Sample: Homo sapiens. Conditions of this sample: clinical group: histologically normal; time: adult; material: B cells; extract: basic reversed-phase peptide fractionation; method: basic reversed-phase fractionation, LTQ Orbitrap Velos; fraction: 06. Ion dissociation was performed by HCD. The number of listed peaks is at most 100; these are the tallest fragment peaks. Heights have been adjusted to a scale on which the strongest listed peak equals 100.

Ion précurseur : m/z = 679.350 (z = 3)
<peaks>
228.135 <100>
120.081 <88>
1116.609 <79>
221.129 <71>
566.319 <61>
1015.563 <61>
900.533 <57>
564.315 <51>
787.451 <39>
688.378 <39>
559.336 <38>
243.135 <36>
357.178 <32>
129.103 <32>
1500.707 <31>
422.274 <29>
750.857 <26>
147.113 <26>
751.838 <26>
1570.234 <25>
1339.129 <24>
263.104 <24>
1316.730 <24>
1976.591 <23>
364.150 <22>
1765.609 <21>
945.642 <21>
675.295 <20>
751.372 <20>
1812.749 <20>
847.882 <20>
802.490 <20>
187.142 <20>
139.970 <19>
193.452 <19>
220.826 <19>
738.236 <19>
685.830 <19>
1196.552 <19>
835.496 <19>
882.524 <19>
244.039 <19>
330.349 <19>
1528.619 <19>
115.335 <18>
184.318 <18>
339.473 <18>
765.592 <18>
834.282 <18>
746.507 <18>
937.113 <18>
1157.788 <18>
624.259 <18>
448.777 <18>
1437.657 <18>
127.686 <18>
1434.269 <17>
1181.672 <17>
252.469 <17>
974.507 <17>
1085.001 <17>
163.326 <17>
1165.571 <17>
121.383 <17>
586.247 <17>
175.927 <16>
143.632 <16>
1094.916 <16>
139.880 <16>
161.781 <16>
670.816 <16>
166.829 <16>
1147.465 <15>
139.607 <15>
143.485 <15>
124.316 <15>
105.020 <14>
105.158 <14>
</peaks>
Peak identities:
- y1 +K, 147.113
- y3 +FK, 422.274
- y4 +H, 559.336
- y5 +E, 688.378
- y6 +V, 787.451
- y7 +L, 900.533
- y8 +D, 1015.563
- y9 +T, 1116.609
- y11 +SL, 1316.730
- b3 +GGL, 228.135
- b4 +E, 357.178
- y1-H2O, 129.103
- y7-H2O, 882.524
- int TFD, 364.150
- F immonium, 120.081
ID: GGLETFDSLTDLVEHFKK
Probability correct: 99%
Molecular formula: C92H142N22O30; Calculated monoisotopic mass: 2035.0262 Da; Protein's organism: Homo sapiens; Stretches of unproven order: G1-L3, T5-D7, S8-L9, F16-K17